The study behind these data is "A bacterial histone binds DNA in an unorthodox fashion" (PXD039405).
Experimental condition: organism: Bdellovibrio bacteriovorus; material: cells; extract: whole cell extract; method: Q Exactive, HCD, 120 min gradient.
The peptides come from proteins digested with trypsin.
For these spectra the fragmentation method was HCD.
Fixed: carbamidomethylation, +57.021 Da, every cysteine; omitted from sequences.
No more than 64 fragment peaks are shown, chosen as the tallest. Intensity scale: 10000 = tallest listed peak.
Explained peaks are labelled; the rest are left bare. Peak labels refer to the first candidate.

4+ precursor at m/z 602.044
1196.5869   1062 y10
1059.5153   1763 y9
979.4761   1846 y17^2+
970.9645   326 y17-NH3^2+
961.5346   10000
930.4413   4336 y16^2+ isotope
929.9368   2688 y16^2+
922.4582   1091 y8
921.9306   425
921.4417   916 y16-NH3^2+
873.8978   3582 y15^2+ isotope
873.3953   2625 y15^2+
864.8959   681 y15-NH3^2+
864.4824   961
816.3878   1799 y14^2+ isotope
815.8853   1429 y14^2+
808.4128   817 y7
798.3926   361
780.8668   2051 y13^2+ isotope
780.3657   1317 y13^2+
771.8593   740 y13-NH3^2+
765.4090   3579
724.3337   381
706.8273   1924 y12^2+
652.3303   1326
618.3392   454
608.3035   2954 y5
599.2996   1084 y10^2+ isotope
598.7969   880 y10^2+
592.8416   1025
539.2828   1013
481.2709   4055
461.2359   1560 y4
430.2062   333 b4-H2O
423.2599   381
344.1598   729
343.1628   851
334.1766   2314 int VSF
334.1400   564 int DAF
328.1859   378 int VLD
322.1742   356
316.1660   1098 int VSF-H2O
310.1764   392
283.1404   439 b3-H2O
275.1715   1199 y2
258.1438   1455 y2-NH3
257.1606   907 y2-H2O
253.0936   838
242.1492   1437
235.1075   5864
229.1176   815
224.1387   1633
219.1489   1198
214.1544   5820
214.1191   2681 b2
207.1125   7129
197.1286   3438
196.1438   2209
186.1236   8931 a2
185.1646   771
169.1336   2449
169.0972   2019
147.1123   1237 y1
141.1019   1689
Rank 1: NVSFVLDAFSEHHNTVFGEQK
Confidence in the match: 0.99
Modified residues: none
Explained intensity: 48%
Bond coverage: 15 of 20
Residues whose order the peaks leave open: N1-V2, S3-F4, S10-E11, T15-V16, G18-E19
Probably co-isolated: QLPVLNDLYK, 2+, precursor 601.84. Ions: 242.1492 [b2], 310.1764 [y2], 423.2599 [y3], 652.3303 [y5], 765.4090 [y6], 864.4824 [y7], 961.5346 [y8]